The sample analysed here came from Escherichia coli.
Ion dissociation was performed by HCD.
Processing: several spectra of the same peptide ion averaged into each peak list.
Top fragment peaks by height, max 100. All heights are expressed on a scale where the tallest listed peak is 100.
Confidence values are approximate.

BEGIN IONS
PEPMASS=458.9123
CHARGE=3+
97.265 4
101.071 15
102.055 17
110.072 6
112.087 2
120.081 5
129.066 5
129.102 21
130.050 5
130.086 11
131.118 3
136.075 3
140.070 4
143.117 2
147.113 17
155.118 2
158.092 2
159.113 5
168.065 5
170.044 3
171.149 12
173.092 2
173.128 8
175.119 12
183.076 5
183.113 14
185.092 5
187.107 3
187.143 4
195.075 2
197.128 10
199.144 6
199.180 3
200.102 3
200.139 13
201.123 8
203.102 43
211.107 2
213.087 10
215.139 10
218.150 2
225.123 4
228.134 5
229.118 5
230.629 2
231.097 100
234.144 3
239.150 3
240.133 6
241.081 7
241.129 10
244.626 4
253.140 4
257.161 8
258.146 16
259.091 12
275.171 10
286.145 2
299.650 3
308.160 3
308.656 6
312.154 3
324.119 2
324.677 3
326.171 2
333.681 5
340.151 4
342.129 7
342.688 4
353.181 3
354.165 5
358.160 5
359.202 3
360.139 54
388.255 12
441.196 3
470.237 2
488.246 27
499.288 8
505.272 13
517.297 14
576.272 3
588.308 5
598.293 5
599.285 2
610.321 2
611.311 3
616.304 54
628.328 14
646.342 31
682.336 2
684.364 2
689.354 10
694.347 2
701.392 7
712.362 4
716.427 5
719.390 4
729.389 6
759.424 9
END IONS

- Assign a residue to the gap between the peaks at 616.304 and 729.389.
  The match is leucine or isoleucine (L/I): gap 113.085, residue mass 113.084.

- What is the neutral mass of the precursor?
  From (m/z − 1.00728) × 3 we get 1373.715 Da.

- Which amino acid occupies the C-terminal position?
  Lysine, written K.

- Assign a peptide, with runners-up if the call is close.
  TRTQ(+0.98)QIEELQK
Conf.: secure, 98%

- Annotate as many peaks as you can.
  101.071 is Q immonium, 102.055 is E immonium, 112.087 is R-17 immonium, 129.102 is y1-18, 130.086 is y1-17, 147.113 is y1, 241.129 is b2-17, 244.626 is b4^2, 257.161 is y2-18, 275.171 is y2, 299.650 is b5-18^2, 308.656 is b5^2, 359.202 is b3, 388.255 is y3, 470.237 is b4-18, 488.246 is b4, 499.288 is y4-18, 517.297 is y4, 588.308 is a5, 598.293 is b5-18, 616.304 is b5, 628.328 is y5-18, 646.342 is y5, 701.392 is a6, 712.362 is b6-17, 729.389 is b6, 759.424 is y6

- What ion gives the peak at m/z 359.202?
  m/z 359.202 is labelled b3, which refers to the first 3 residues (TRT), charge 1+.